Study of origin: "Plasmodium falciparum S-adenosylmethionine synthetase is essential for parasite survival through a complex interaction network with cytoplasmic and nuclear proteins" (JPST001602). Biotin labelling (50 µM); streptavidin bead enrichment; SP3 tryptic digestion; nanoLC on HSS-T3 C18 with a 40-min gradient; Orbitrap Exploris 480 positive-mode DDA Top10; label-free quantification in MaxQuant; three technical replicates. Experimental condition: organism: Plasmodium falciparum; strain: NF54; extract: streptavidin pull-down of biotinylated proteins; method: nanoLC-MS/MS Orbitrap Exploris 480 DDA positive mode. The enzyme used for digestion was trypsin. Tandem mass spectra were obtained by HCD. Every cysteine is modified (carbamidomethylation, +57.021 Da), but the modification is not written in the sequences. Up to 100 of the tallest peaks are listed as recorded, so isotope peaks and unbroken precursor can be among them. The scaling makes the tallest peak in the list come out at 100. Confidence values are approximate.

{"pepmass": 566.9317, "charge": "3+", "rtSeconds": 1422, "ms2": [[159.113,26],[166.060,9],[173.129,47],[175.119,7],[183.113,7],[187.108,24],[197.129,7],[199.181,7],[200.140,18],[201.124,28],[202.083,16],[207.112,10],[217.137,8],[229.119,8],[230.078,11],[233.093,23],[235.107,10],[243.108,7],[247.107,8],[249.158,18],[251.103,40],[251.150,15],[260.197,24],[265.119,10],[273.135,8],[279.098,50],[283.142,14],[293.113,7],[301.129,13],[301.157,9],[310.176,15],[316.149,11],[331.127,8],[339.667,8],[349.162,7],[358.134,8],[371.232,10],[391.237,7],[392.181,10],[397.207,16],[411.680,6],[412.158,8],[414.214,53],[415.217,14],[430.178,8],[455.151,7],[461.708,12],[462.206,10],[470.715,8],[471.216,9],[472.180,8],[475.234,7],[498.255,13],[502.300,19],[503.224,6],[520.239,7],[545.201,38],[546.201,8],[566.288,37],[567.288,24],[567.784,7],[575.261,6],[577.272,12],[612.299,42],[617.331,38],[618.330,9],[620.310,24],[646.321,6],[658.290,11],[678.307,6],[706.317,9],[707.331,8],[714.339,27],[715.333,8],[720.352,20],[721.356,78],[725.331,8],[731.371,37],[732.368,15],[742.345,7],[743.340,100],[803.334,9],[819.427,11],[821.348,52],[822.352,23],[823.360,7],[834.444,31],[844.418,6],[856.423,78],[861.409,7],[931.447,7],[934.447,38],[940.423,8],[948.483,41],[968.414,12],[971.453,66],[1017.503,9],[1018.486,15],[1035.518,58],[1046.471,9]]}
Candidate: YIHYEDFNDNQIK
Confidence: 0.99
Modified residues: none | Calculated mass: 1697.7686 Da | Matched intensity: 22% | Backbone bonds with an ion: 8 of 12 | Observed mass: 1697.773 Da | Order taken from the database: Y1-H3, N10-Q11, I12-K13
Peak labels: y2 at 260.197 | y4 at 502.300 | y5 at 617.331 | y6 at 731.371 | b3 at 414.214 | b4 at 577.272 | b5 at 706.317 | b6 at 821.348 | b7 at 968.414 | y3-NH3 at 371.232 | y6-NH3 at 714.339 | y7-NH3 at 861.409 | b6-H2O at 803.334 | a2 at 249.158 | a7 at 940.423 | b3 13C at 415.217 | y5 13C at 618.330 | y6 13C at 732.368 | b6 13C at 822.352 | b6 13C2 at 823.360
Apparently also in the isolation window: YDIMNTSYK/2 at m/z 567.76, with b2 at 279.098 | y2 at 310.176 | b3 at 392.181 | y3 at 397.207 | y4 at 498.255 | y5 at 612.299 | y6 at 743.340 | y7 at 856.423 | y8 at 971.453